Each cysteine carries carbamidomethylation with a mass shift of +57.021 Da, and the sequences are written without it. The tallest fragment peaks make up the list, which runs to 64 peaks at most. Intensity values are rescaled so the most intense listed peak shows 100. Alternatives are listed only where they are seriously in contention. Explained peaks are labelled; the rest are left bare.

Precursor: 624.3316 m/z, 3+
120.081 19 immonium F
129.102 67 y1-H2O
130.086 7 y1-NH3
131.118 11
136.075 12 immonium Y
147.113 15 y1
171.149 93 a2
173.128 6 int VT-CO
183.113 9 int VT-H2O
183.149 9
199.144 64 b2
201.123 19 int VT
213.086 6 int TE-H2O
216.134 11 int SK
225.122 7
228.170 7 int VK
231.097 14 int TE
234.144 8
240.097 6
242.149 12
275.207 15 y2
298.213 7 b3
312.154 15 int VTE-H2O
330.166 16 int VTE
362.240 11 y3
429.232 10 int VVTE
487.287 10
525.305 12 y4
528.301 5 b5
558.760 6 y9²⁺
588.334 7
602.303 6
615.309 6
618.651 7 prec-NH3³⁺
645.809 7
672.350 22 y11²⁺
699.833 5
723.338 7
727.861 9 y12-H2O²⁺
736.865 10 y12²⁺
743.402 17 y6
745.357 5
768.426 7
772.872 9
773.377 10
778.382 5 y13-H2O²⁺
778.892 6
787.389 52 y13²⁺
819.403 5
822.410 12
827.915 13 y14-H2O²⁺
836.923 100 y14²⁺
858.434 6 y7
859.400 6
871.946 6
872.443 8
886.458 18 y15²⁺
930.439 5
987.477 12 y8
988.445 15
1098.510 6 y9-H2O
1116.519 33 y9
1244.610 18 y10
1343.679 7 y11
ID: VVVTEVKEEDAFYSKK (confidence 0.99)
Mass error: +0.3 ppm
Measured neutral mass: 1869.973 Da

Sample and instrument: Sample species: Homo sapiens. Proteolysis was carried out with trypsin. Fragmentation | HCD.